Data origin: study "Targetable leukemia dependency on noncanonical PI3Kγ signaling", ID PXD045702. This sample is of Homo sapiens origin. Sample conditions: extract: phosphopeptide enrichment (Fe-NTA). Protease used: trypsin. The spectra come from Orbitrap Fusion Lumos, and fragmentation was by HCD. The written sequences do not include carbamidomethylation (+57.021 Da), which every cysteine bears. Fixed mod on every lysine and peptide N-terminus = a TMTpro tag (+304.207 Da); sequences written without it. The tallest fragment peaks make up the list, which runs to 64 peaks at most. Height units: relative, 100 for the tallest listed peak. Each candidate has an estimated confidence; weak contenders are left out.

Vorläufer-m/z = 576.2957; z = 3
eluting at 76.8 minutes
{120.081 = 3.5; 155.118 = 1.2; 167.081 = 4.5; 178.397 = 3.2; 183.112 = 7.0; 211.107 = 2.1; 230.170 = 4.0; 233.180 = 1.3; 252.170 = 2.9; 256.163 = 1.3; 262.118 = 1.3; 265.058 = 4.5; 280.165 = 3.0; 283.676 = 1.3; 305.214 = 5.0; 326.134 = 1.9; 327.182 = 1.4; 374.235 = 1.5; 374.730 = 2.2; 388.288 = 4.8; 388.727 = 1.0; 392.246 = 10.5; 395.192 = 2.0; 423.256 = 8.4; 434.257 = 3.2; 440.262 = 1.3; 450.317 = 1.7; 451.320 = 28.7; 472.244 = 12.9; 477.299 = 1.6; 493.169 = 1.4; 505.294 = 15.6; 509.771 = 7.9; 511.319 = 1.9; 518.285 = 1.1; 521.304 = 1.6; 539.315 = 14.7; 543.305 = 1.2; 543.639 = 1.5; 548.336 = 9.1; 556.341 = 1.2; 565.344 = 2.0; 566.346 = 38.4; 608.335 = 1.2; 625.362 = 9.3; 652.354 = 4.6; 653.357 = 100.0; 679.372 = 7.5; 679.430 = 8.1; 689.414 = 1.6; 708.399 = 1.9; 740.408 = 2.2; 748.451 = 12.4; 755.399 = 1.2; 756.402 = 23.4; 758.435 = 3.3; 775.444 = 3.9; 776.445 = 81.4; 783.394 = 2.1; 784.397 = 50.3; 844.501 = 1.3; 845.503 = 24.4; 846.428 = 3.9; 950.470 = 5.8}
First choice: SFNMPS[+79.9663]LDK 99%
Modifications: phosphorylation on S6 | Formula: C61[13C]14H122N13[15N]4O24PS | Explained intensity: 67% | Bond coverage: 8 of 8 | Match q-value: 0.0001 | Order not shown by the fragments: none
Fragment annotation:
{120.081 = 3.5 "immonium F"; 155.118 = 1.2 "unassigned"; 167.081 = 4.5 "unassigned"; 178.397 = 3.2 "unassigned"; 183.112 = 7.0 "unassigned"; 211.107 = 2.1 "unassigned"; 230.170 = 4.0 "unassigned"; 233.180 = 1.3 "unassigned"; 252.170 = 2.9 "unassigned"; 256.163 = 1.3 "unassigned"; 262.118 = 1.3 "FN internal"; 265.058 = 4.5 "PS[+79.9663] internal"; 280.165 = 3.0 "unassigned"; 283.676 = 1.3 "y2²⁺"; 305.214 = 5.0 "tag ion"; 326.134 = 1.9 "unassigned"; 327.182 = 1.4 "unassigned"; 374.235 = 1.5 "unassigned"; 374.730 = 2.2 "y4-H3PO4²⁺"; 388.288 = 4.8 "unassigned"; 388.727 = 1.0 "unassigned"; 392.246 = 10.5 "b1"; 395.192 = 2.0 "unassigned"; 423.256 = 8.4 "y5-H3PO4²⁺"; 434.257 = 3.2 "unassigned"; 440.262 = 1.3 "unassigned"; 450.317 = 1.7 "unassigned"; 451.320 = 28.7 "y1"; 472.244 = 12.9 "y5²⁺"; 477.299 = 1.6 "unassigned"; 493.169 = 1.4 "PS[+79.9663]LD internal"; 505.294 = 15.6 "unassigned"; 509.771 = 7.9 "unassigned"; 511.319 = 1.9 "a2"; 518.285 = 1.1 "unassigned"; 521.304 = 1.6 "b2-H2O"; 539.315 = 14.7 "b2"; 543.305 = 1.2 "unassigned"; 543.639 = 1.5 "parent-H3PO4³⁺"; 548.336 = 9.1 "y2-H2O"; 556.341 = 1.2 "unassigned"; 565.344 = 2.0 "unassigned"; 566.346 = 38.4 "y2"; 608.335 = 1.2 "unassigned"; 625.362 = 9.3 "a3"; 652.354 = 4.6 "unassigned"; 653.357 = 100.0 "b3"; 679.372 = 7.5 "unassigned"; 679.430 = 8.1 "y3"; 689.414 = 1.6 "unassigned"; 708.399 = 1.9 "unassigned"; 740.408 = 2.2 "unassigned"; 748.451 = 12.4 "y4-H3PO4"; 755.399 = 1.2 "unassigned"; 756.402 = 23.4 "a4"; 758.435 = 3.3 "unassigned"; 775.444 = 3.9 "unassigned"; 776.445 = 81.4 "unassigned"; 783.394 = 2.1 "unassigned"; 784.397 = 50.3 "b4"; 844.501 = 1.3 "unassigned"; 845.503 = 24.4 "y5-H3PO4"; 846.428 = 3.9 "y4"; 950.470 = 5.8 "b6-H3PO4"}